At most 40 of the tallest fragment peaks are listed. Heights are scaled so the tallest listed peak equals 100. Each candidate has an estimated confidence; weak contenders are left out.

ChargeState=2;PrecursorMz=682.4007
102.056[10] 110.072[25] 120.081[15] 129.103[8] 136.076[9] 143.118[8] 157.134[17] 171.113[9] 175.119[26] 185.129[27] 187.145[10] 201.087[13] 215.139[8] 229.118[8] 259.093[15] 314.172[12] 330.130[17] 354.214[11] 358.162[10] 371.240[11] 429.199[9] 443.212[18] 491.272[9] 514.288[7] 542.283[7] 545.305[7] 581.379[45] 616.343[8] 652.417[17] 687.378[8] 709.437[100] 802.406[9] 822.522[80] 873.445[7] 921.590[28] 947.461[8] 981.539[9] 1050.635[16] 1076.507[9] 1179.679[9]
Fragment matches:
  175.119 y1 +R
  371.240 y3 +PV
  581.379 y5 +PL
  652.417 y6 +A
  709.437 y7 +G
  822.522 y8 +L
  921.590 y9 +V
  1050.635 y10 +E
  1179.679 y11 +E
  185.129 b2 +LA
  314.172 b3 +E
  443.212 b4 +E
  542.283 b5 +V
  354.214 y3-NH3
  157.134 a2
  514.288 a5
  143.118 int LG-CO
  171.113 int LG
  201.087 int AE
  229.118 int EV
  259.093 int EE
  330.130 int AEE
  358.162 int EEV
  429.199 int AEEV
  102.056 Imm-E
Leading candidate: LAEEVLGAPLPVR
Confidence in the match: 99%
Mods: none
Formula: C62H106N16O18
Mass error: -0.2 ppm
Bonds covered: 9 of 12
From protein: Cyclopropane-fatty-acyl-phospholipid synthase (cfa1, A0ABY3Z6H0)
Neutral mass: 1362.787 Da

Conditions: The origin of the sample is Streptomyces rimosus subsp. rimosus. Experimental condition: material: cells. The digestion used trypsin. Spectra were acquired on Q Exactive HF. Fragment peaks have been charge-reduced to 1+ wherever their charge could be determined.